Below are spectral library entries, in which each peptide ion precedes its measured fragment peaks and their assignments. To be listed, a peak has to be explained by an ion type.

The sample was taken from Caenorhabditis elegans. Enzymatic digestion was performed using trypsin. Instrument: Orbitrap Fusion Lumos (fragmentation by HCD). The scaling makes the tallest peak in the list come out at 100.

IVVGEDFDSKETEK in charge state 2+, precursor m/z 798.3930
Peak: 185.165 / 93 a2
Peak: 213.160 / 96 b2
Peak: 377.206 / 15 y3
Peak: 614.272 / 14 y10(2+)
Peak: 634.334 / 16 y5
Peak: 642.788 / 54 y11(2+)
Peak: 692.323 / 79 y12(2+)
Peak: 721.372 / 27 y6
Peak: 836.413 / 21 y7
Peak: 983.468 / 38 y8
Peak: 1098.496 / 35 y9
Peak: 1202.565 / 12 b11-NH3
Peak: 1227.549 / 27 y10
Peak: 1266.532 / 13 y11-H2O
Peak: 1284.564 / 94 y11
Peak: 1383.632 / 100 y12
Reliability: very high

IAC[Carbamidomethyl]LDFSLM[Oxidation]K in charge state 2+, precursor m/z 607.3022
Peak: 120.081 / 23 Imm-F
Peak: 129.102 / 23 y1-H2O
Peak: 133.043 / 43 Imm-C(cam)
Peak: 147.113 / 27 y1
Peak: 157.134 / 58 a2
Peak: 185.129 / 52 b2
Peak: 232.076 / 26 int(AC[Carbamidomethyl])
Peak: 276.136 / 26 y2-H2O
Peak: 294.150 / 33 y2
Peak: 345.161 / 59 b3
Peak: 389.152 / 26 int(C[Carbamidomethyl]LD)
Peak: 430.269 / 21 y4-CH4SO
Peak: 494.265 / 31 y4
Peak: 515.244 / 18 y8(2+)
Peak: 641.336 / 46 y5
Peak: 692.365 / 68 y6-CH4SO
Peak: 738.361 / 18 y6-H2O
Peak: 756.363 / 100 y6
Peak: 805.447 / 41 y7-CH4SO
Peak: 869.448 / 71 y7
Peak: 965.479 / 56 y8-CH4SO
Peak: 1029.477 / 64 y8
Peak: 1036.515 / 38 y9-CH4SO
Peak: 1100.513 / 42 y9
Peak: 1101.524 / 46 y9 13C
Reliability: very high

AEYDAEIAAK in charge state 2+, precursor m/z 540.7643
Peak: 129.103 / 3 y1-H2O
Peak: 136.076 / 23 Imm-Y
Peak: 147.113 / 6 y1
Peak: 173.093 / 64 a2
Peak: 201.088 / 51 b2
Peak: 218.151 / 10 y2
Peak: 251.104 / 5 int(YD-CO)
Peak: 279.099 / 8 int(YD)
Peak: 289.189 / 23 y3
Peak: 314.174 / 4 int(AEI)
Peak: 316.116 / 7 int(DAE)
Peak: 350.137 / 3 int(YDA)
Peak: 402.274 / 18 y4
Peak: 429.199 / 4 int(DAEI)
Peak: 440.728 / 4 y8(2+)
Peak: 461.170 / 3 b4-H2O
Peak: 479.182 / 12 b4
Peak: 550.220 / 4 b5
Peak: 602.355 / 38 y6
Peak: 717.382 / 57 y7
Peak: 880.445 / 100 y8
Peak: 991.475 / 6 y9-H2O
Peak: 1009.493 / 4 y9
Reliability: very high